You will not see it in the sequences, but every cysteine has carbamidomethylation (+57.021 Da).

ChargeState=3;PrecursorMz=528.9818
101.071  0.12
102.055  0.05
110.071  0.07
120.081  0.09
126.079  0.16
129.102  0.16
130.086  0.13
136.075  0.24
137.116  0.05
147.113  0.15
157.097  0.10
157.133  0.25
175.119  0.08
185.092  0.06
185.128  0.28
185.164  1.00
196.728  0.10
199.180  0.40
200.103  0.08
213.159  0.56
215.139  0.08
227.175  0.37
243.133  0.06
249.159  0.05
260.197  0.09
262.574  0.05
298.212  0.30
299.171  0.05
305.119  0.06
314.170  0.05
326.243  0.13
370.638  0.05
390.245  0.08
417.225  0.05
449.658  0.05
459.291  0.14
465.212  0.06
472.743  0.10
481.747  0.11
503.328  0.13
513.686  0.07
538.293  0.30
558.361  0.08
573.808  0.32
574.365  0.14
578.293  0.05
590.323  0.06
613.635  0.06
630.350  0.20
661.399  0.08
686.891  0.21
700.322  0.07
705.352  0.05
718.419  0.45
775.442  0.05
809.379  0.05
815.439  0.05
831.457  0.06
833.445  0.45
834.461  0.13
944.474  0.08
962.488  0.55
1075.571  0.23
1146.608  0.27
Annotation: 102.055 imm(E), 129.102 y1-H2O, 130.086 y1-NH3, 147.113 y1, 157.133 internal LA-CO, 185.128 internal LA, 185.164 a2, 199.180 internal LL-CO, 213.159 b2, 215.139 internal LE-CO, 227.175 internal LL, 243.133 internal LE, 298.212 internal LLA, 314.170 internal ALE, 326.243 b3, 390.245 y3, 417.225 y8(2+), 472.743 y9-H2O(2+), 481.747 y9(2+), 503.328 y4, 538.293 y10(2+), 573.808 y11(2+), 574.365 y5, 630.350 y12(2+), 661.399 y6, 686.891 y13(2+), 718.419 y7, 815.439 y8-H2O, 833.445 y8, 944.474 y9-H2O, 962.488 y9, 1075.571 y10, 1146.608 y11
Rank 1: LVLLALEDGSALSRK (99%)
Mods: none
Mass error: -0.7 ppm
Backbone bonds with an ion: 12 of 14
Precursor neutral mass: 1583.924 Da
Residues whose order the peaks leave open: L1-V2, S13-R14

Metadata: The sample material stems from Homo sapiens. Sample conditions: strain: HEK293; material: cells; extract: total proteome; method: SILAC labelling; fraction: 02. Protein digestion was performed with trypsin. Peptide fragmentation: HCD.